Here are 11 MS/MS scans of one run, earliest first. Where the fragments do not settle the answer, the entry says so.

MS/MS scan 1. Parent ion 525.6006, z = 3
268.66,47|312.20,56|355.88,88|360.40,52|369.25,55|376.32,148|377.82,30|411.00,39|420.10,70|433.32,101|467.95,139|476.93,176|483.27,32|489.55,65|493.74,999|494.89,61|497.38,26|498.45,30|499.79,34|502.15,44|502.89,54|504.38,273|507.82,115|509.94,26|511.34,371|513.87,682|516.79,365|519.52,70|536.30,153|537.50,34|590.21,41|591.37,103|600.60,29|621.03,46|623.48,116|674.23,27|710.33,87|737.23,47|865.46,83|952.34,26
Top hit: (+229.16)-SGESFQSSC(+57.02)K(+229.16)
Assignment confidence: 0.99
Alternatives: n/a
Molecular formula: C60[13C]8H109N15[15N]2O23S
Calculated monoisotopic mass: 1573.7812 Da
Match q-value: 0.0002
Measured neutral mass: 1573.780 Da
Residues whose order the peaks leave open: S1-S4
Fragment assignments: 268.66 (y2++), 312.20 (y3++), 355.88 (y4++), 369.25 (b5++), 376.32 (y1), 433.32 (b6++), 467.95 (b7-H2O++), 476.93 (b7++), 493.74 (y6++), 511.34 (b8-H2O++), 536.30 (y2), 590.21 (b4), 591.37 (b9-H2O++), 623.48 (y3), 710.33 (y4), 737.23 (b5), 865.46 (b6), 952.34 (b7)

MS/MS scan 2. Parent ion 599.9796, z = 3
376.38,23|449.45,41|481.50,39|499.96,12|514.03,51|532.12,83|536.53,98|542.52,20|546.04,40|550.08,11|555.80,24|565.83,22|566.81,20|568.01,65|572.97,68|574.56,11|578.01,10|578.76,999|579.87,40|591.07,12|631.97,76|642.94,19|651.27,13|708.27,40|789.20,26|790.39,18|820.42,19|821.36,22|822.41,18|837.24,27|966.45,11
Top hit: (+229.16)-RM(+15.99)SVIEEGDC(+57.02)K(+229.16)
Assignment confidence: 0.99
Alternatives: n/a
Molecular formula: C68[13C]8H130N18[15N]2O25S2
Calculated monoisotopic mass: 1796.9167 Da
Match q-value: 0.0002
Measured neutral mass: 1796.917 Da
Residues whose order the peaks leave open: R1-E6, G8-D9
Fragment assignments: 376.38 (y1), 481.50 (b6++), 532.12 (y7-NH3++), 536.53 (y2 or b7-H2O++), 546.04 (b7++), 631.97 (b9++), 708.27 (y4), 837.24 (y5)

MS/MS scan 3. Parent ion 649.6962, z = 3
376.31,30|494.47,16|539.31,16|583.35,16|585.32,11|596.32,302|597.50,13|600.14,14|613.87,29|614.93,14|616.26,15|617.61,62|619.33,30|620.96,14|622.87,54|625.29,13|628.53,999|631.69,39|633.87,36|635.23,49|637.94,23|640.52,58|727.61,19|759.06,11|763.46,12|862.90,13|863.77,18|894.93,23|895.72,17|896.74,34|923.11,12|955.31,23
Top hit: (+229.16)-QEESQRPIQM(+15.99)VK(+229.16)
Assignment confidence: 0.90
Alternatives: n/a
Molecular formula: C77[13C]8H145N21[15N]2O26S
Calculated monoisotopic mass: 1946.0661 Da
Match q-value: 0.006
Measured neutral mass: 1946.067 Da
Residues whose order the peaks leave open: Q1-S4, Q5-V11
Fragment assignments: 376.31 (y1), 622.87 (y8++)

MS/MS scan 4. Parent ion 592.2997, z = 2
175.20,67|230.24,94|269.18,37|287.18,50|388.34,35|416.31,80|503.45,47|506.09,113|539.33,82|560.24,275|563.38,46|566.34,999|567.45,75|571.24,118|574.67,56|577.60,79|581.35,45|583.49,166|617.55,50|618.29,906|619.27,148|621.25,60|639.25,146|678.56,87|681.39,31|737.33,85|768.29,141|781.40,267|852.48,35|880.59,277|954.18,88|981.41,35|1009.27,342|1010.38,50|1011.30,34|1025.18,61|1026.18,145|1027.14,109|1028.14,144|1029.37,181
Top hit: (+229.16)-WSDYVER
Assignment confidence: 0.99
Alternatives: n/a
Molecular formula: C51[13C]4H79N12[15N]O16
Calculated monoisotopic mass: 1182.5872 Da
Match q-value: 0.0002
Measured neutral mass: 1182.585 Da
Residues whose order the peaks leave open: none
Fragment assignments: 175.20 (y1), 287.18 (y2-NH3), 388.34 (a1), 416.31 (b1), 503.45 (b2), 566.34 (y4), 567.45 (y4 isotope), 583.49 (precursor-H2O++), 618.29 (b3), 619.27 (b3 isotope), 681.39 (y5), 768.29 (y6), 781.40 (b4), 852.48 (a5), 880.59 (b5)

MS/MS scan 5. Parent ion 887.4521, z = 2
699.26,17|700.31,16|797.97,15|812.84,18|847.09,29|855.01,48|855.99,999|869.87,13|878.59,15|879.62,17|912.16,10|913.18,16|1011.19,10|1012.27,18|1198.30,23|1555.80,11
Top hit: (+229.16)-AM(+15.99)EGEVNVC(+57.02)YK(+229.16)
Assignment confidence: 0.90
Alternatives: n/a
Molecular formula: C70[13C]8H126N16[15N]2O24S2
Calculated monoisotopic mass: 1772.8843 Da
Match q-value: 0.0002
Measured neutral mass: 1772.890 Da
Residues whose order the peaks leave open: A1-K11
Fragment assignments: -

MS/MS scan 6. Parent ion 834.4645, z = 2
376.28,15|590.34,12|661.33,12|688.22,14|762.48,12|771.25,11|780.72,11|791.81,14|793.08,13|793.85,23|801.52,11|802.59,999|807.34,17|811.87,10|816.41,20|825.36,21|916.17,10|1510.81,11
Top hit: (+229.16)-GC(+57.02)QLM(+15.99)ATATLK(+229.16)
Assignment confidence: 0.90
Alternatives: n/a
Molecular formula: C65[13C]8H128N16[15N]2O21S2
Calculated monoisotopic mass: 1666.9152 Da
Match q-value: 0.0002
Measured neutral mass: 1666.914 Da
Residues whose order the peaks leave open: G1-T7, T9-L10
Fragment assignments: 376.28 (y1), 590.34 (y3), 661.33 (y4), 825.36 (precursor-H2O++)

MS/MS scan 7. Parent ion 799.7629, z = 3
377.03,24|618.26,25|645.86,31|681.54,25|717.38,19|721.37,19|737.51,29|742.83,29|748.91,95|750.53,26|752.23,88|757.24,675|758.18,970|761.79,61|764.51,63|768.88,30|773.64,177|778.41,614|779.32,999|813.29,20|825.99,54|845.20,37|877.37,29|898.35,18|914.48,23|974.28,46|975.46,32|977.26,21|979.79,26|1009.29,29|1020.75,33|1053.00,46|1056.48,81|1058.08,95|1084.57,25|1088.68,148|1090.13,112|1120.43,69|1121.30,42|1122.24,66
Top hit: (+229.16)-SGTGIAAM(+15.99)SVM(+15.99)RPEQIMK(+229.16)
Assignment confidence: 0.35
Alternatives: (+229.16)-SGTGIAAM(+15.99)SVMRPEQIM(+15.99)K(+229.16) - 0.25; (+229.16)-SGK(+229.16)PRGYAFIEYEHER - 0.15; (+229.16)-SGTGIAAMSVM(+15.99)RPEQIM(+15.99)K(+229.16) - 0.10
Measured neutral mass: 2396.267 Da
Fragment assignments under the best match: 748.91 (y4), 752.23 (b13-H2O++)

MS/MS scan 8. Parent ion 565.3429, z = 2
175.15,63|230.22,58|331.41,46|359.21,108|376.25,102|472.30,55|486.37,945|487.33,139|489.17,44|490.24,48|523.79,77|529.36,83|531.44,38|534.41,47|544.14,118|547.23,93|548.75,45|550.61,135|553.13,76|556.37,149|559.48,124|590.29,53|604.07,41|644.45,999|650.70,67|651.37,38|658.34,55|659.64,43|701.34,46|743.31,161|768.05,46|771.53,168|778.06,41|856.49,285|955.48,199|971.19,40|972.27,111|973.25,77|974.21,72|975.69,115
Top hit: (+229.16)-ELGDVLVR
Assignment confidence: 0.99
Alternatives: n/a
Molecular formula: C47[13C]4H89N12[15N]O15
Calculated monoisotopic mass: 1128.6706 Da
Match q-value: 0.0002
Measured neutral mass: 1128.671 Da
Residues whose order the peaks leave open: none
Fragment assignments: 175.15 (y1), 359.21 (b1), 472.30 (b2), 486.37 (y4), 487.33 (y4 isotope), 529.36 (b3), 556.37 (precursor-H2O++), 644.45 (b4), 658.34 (y6), 743.31 (b5), 771.53 (y7), 856.49 (b6), 955.48 (b7)

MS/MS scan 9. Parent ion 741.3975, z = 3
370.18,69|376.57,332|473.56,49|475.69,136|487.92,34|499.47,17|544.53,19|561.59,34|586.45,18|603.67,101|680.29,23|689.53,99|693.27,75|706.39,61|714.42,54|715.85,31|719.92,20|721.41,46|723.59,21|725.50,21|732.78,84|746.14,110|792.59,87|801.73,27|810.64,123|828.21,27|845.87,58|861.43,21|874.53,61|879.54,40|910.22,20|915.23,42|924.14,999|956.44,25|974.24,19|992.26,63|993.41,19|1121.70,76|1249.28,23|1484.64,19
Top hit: (+229.16)-M(+15.99)ADSAASLEQQLEQVK(+229.16)
Assignment confidence: 0.99
Alternatives: n/a
Molecular formula: C88[13C]8H162N22[15N]2O33S
Calculated monoisotopic mass: 2221.1666 Da
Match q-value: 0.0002
Measured neutral mass: 2221.171 Da
Residues whose order the peaks leave open: M1-A5, L8-E9
Fragment assignments: 376.57 (y1), 475.69 (y2), 561.59 (b9++), 603.67 (y3), 689.53 (b11++), 721.41 (b5), 732.78 (y4), 746.14 (b12++), 792.59 (b6), 801.73 (b13-H2O++), 810.64 (b13++), 845.87 (y5), 874.53 (b14++), 879.54 (b7), 1121.70 (b9)

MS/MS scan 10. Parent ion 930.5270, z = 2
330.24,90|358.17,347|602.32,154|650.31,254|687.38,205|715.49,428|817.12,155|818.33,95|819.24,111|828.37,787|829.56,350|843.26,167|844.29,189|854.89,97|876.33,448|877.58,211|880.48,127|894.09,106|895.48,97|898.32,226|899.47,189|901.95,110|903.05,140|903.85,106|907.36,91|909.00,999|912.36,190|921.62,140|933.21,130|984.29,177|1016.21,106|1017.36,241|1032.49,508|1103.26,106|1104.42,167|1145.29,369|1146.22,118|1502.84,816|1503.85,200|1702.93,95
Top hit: (+229.16)-QPFILVGPEGC(+57.02)GK(+229.16)
Assignment confidence: 0.99
Alternatives: n/a
Molecular formula: C79[13C]8H140N18[15N]2O22S
Calculated monoisotopic mass: 1859.0381 Da
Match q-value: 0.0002
Measured neutral mass: 1859.039 Da
Residues whose order the peaks leave open: P2-F3, P8-E9, G10-K13
Fragment assignments: 330.24 (a1), 358.17 (b1), 602.32 (b3), 650.31 (y4), 687.38 (a4), 715.49 (b4), 828.37 (b5), 829.56 (b5 isotope), 876.33 (y6), 921.62 (precursor-H2O++), 933.21 (y7), 1032.49 (y8), 1145.29 (y9), 1146.22 (y9 isotope), 1502.84 (y12), 1503.85 (y12 isotope)

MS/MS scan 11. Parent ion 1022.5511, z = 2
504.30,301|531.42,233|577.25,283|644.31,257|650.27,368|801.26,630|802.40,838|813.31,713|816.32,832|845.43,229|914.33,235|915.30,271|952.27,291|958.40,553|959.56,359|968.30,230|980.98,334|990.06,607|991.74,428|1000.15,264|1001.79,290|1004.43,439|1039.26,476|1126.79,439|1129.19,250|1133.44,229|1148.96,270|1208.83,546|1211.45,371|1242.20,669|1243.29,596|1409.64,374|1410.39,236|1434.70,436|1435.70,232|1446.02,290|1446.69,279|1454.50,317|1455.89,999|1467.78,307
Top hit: (+229.16)-TMDYLVTQIMDQK(+229.16)
Assignment confidence: 0.90
Alternatives: n/a
Molecular formula: C84[13C]8H152N18[15N]2O27S2
Calculated monoisotopic mass: 2043.0786 Da
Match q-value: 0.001
Measured neutral mass: 2043.088 Da
Residues whose order the peaks leave open: T1-D3, Y4-V6, Q8-D11, Q12-K13
Fragment assignments: 504.30 (y2), 577.25 (b3), 845.43 (y5-H2O), 952.27 (b6), 991.74 (y6), 1467.78 (y10)

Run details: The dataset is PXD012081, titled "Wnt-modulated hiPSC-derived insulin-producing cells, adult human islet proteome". The sample was prepared from Homo sapiens. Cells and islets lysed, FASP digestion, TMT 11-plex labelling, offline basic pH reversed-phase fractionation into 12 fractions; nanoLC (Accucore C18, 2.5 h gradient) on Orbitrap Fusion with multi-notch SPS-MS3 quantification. Digestion enzyme: trypsin. Tandem mass spectra were obtained on Orbitrap Fusion by means of CID fragmentation. MS2 resolution: low (0.5 m/z tolerance).